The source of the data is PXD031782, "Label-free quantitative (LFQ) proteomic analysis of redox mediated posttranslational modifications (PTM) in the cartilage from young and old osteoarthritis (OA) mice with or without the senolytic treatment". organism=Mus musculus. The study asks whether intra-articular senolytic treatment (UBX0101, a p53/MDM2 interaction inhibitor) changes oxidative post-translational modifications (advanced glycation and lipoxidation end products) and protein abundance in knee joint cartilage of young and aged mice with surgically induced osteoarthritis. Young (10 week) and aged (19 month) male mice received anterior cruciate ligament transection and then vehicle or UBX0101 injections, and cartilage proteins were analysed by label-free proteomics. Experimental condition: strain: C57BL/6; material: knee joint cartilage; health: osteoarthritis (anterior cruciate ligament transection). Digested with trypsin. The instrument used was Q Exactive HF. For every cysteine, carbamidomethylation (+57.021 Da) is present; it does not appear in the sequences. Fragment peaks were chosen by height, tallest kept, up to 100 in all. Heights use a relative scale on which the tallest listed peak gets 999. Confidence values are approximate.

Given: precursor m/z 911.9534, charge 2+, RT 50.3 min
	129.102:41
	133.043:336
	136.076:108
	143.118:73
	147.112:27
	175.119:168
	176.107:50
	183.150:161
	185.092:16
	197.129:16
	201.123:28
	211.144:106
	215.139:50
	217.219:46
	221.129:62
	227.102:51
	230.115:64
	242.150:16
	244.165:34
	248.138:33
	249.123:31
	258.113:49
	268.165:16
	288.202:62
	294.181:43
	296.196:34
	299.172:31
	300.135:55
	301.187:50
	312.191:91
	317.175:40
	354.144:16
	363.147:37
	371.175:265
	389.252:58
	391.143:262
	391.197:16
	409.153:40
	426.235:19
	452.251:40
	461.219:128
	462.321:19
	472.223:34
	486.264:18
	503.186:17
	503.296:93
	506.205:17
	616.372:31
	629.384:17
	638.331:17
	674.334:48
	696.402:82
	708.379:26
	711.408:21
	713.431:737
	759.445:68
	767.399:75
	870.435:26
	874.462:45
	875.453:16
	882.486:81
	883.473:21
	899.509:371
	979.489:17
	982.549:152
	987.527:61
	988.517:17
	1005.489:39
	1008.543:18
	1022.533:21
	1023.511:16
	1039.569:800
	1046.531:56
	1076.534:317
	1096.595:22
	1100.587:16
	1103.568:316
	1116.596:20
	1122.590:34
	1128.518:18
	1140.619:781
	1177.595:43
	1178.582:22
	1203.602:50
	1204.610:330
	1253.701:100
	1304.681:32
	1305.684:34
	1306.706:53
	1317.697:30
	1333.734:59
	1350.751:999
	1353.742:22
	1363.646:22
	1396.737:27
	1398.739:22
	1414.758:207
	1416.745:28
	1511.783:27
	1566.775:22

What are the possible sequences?
FTCPLTGM[+15.9949]WPINTLR [almost certain, 99%]

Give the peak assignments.
mz,ion
133.043,immonium C(cam)
175.119,y1
221.129,a2
249.123,b2
288.202,y2
294.181,internal PLT-H2O
312.191,internal PLT
371.175,internal CPL
389.252,y3
391.143,b3-H2O
409.153,b3
426.235,internal PINT
472.223,internal TCPL
486.264,y4-NH3
503.296,y4
506.205,b4
616.372,y5
696.402,y6-NH3
713.431,y6
882.486,y7-NH3
899.509,y7
982.549,y8-CH4SO
1039.569,y9-CH4SO
1046.531,y8
1103.568,y9
1140.619,y10-CH4SO
1204.610,y10
1253.701,y11-CH4SO
1317.697,y11
1350.751,y12-CH4SO
1396.737,y12-H2O
1414.758,y12

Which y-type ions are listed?
y1, y2, y3, y4, y5, y6, y7, y8, y9, y10, y11 and y12.